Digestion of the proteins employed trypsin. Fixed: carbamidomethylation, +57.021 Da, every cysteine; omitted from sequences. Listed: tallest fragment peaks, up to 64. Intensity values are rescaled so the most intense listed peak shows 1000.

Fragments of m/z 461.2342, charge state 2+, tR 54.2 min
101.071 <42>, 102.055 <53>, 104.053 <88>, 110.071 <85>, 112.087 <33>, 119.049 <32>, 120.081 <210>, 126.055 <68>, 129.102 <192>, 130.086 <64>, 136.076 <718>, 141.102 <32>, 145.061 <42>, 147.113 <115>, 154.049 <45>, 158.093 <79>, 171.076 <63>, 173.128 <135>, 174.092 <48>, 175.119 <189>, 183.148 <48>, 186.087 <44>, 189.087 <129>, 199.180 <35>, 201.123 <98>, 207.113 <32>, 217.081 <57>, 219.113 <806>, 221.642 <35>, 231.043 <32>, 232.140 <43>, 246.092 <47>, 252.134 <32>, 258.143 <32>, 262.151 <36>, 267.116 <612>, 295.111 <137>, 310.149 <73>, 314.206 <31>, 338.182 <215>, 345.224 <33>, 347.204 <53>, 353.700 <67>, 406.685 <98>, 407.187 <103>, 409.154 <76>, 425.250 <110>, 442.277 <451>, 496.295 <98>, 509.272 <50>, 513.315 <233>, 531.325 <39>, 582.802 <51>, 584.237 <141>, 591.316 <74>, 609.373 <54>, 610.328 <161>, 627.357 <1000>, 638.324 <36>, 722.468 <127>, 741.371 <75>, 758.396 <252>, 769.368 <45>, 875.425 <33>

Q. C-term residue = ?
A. That is arginine (R).

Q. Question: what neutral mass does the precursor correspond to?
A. Mass (neutral) 920.454 Da, computed as (m/z − 1.00728) × 2.

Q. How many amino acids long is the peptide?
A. 8 residues.

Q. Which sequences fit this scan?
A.
* YMNAPLGR (99%)

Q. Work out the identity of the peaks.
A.
* 175.119 = y1 +R
* 232.140 = y2 +G
* 345.224 = y3 +L
* 442.277 = y4 +P
* 221.642 = y4²⁺
* 513.315 = y5 +A
* 627.357 = y6 +N
* 758.396 = y7 +M
* 295.111 = b2 +YM
* 409.154 = b3 +N
* 158.093 = y1-NH3
* 425.250 = y4-NH3
* 610.328 = y6-NH3
* 741.371 = y7-NH3
* 267.116 = a2
* 186.087 = internal NA
* 246.092 = internal MN
* 104.053 = imm. M
* 112.087 = imm. R-NH3
* 136.076 = imm. Y